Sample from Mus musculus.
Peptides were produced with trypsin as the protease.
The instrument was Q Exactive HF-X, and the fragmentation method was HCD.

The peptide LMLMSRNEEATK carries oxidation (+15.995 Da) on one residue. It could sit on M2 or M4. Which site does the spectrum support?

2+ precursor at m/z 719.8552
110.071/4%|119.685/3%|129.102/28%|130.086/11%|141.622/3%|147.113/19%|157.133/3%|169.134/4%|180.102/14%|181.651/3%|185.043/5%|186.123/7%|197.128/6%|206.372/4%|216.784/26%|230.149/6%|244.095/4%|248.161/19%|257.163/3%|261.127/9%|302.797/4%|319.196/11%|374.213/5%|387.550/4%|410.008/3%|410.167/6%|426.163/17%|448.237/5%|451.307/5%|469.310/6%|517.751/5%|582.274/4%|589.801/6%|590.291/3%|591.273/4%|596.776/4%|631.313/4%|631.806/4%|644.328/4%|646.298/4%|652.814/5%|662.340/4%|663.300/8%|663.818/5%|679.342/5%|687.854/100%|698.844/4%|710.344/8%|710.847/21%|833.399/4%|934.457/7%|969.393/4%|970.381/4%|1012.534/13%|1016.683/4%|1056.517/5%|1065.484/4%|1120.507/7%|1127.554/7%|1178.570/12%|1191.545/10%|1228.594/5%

Looking at b2 at 261.127, y10++ at 589.801 and y10 at 1178.570, the match is with M2, not with M4. The modification lies on M2, hence LM(+15.99)LMSRNEEATK.

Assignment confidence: 99%
Fragment annotation: 687.85: p-CH4SO++ | 129.10: y1-H2O | 710.85: p-H2O++ | 147.11: y1 | 248.16: y2 | 1178.57: y10 | 130.09: y1-NH3 | 319.20: y3 | 1191.55: b10 | 261.13: b2 | 663.30: y11++ | 1120.51: b9 | 934.46: y8 | 1127.55: b10-CH4SO | 197.13: b2-CH4SO | 230.15: y2-H2O | 589.80: y10++ | 448.24: y4 | 1056.52: b9-CH4SO | 1228.59: b11-CH4SO | 374.21: b3 | 1065.48: y9 | 631.31: y11-CH4SO++